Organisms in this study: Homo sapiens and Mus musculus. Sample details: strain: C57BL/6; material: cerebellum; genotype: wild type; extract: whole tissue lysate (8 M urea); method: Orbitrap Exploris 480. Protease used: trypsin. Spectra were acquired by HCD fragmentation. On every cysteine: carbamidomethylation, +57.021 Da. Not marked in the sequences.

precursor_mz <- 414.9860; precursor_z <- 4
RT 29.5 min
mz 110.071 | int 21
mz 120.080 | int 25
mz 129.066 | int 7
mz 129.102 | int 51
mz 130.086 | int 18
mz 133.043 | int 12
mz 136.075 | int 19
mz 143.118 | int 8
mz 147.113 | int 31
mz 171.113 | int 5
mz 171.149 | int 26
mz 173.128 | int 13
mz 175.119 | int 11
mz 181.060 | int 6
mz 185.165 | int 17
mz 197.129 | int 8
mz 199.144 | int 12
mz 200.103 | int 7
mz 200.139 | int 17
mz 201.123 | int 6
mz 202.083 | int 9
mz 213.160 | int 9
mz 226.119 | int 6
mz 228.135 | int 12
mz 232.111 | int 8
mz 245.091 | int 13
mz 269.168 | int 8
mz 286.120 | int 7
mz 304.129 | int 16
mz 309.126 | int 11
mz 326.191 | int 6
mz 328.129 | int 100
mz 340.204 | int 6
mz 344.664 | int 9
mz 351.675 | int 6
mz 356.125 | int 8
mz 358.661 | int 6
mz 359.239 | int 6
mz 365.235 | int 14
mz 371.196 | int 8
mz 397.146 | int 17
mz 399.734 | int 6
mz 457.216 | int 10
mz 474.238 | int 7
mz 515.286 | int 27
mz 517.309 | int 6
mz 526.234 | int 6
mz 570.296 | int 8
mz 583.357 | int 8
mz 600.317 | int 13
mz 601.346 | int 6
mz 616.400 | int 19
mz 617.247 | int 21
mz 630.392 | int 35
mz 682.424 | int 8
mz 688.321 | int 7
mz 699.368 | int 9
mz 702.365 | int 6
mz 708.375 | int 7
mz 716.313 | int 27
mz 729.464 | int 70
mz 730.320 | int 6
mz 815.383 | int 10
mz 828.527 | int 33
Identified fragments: 147.113 y1 +K; 517.309 y4 +RVD; 630.392 y5 +I; 729.464 y6 +V; 365.235 y6²⁺; 828.527 y7 +V; 515.286 y13³⁺; 171.113 b2 +IG; 570.296 b5 +RNE; 730.320 b6 +C; 129.102 y1-H2O; 130.086 y1-NH3; 600.317 y10-NH3²⁺; 143.118 a2; 457.216 internal GRNE; 133.043 imm. C(cam)
Best hit: IGRNECVVVIRVDK
Estimated confidence: 99%
Mods: only the fixed ones
Elemental formula: C70H125N23O21S
Theoretical neutral mass: 1655.9141 Da
Explained intensity: 36%
Backbone bonds with an ion: 9 of 13
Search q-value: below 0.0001